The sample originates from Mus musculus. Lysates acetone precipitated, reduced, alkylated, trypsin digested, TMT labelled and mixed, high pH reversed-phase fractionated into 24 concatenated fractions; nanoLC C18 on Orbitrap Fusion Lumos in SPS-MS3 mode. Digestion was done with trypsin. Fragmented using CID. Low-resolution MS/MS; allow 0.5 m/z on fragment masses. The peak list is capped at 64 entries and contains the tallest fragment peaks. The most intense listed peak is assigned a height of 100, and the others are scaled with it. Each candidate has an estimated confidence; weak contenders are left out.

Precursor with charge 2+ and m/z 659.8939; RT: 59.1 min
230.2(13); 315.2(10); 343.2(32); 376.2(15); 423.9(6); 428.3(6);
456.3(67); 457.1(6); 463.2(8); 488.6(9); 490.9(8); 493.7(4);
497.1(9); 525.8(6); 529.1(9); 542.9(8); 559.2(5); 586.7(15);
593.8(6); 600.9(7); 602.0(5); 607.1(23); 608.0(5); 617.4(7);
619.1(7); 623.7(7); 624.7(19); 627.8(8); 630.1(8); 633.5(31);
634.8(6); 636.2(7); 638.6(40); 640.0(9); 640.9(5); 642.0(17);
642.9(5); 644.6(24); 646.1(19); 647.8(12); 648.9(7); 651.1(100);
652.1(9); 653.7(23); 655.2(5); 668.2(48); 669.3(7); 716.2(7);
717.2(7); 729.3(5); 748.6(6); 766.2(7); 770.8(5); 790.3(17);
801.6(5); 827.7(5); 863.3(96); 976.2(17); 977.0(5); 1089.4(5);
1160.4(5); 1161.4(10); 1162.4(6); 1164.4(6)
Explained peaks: [(315.2, "a1"), (343.2, "b1"), (376.2, "y1"), (428.3, "a2"), (456.3, "b2"), (457.1, "b2 isotope"), (463.2, "y2"), (488.6, "y7++"), (668.2, "b4"), (669.3, "b4 isotope"), (766.2, "y5"), (863.3, "y6"), (976.2, "y7"), (977.0, "y7 isotope")]
Candidate peptides:
1. (tmt)-LLPDGMSK(tmt), 99%
PTMs: a TMT 6/10/11-plex tag on the N-terminus and a TMT 6/10/11-plex tag on K8
Molecular formula: C53[13C]8H105N11[15N]2O16S
Monoisotopic mass: 1317.7732 Da
Error: +0.0 ppm
Explained intensity: 36%
Bonds covered: 6 of 7
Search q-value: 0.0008
From protein: Protein furry homolog (Fry, E9Q8I9)
Taxon: Mus musculus
Observed mass: 1317.773 Da
Residues the ladder does not order: G5-M6